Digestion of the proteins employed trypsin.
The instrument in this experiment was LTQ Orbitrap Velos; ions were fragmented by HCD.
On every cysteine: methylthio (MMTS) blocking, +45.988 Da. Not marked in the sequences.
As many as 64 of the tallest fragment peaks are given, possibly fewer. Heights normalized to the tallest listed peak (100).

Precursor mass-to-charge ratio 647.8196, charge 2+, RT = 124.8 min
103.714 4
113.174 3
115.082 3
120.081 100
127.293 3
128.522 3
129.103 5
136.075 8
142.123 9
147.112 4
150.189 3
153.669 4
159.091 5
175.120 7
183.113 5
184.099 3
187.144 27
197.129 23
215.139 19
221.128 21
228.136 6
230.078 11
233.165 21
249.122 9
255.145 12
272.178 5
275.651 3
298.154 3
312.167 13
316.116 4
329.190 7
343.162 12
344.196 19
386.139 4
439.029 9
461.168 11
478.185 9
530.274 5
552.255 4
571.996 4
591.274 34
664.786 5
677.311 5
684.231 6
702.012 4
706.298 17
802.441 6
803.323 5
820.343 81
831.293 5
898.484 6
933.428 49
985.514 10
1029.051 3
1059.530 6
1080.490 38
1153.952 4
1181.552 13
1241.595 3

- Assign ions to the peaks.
  175.120: y1, 329.190: y3, 478.185: y4, 591.274: y5, 706.298: y6, 820.343: y7, 933.428: y8, 1080.490: y9, 1181.552: y10, 215.139: b2, 255.145: y2-NH3, 312.167: y3-NH3, 461.168: y4-NH3, 803.323: y7-NH3, 197.129: b2-H2O, 344.196: b3-H2O, 187.144: a2, 221.128: TF-CO internal, 230.078: ND internal, 249.122: TF internal, 343.162: IND internal, 120.081: immonium F

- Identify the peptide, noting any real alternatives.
  LTFINDLCGPR
How sure: near certain, 99%

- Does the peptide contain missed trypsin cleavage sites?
  No missed sites.

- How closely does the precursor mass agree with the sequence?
  Calculated m/z 647.8178 implies an error of +2.8 ppm.

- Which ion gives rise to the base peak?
  The peak at m/z 120.081 comes from immonium F, that is, the immonium ion of phenylalanine.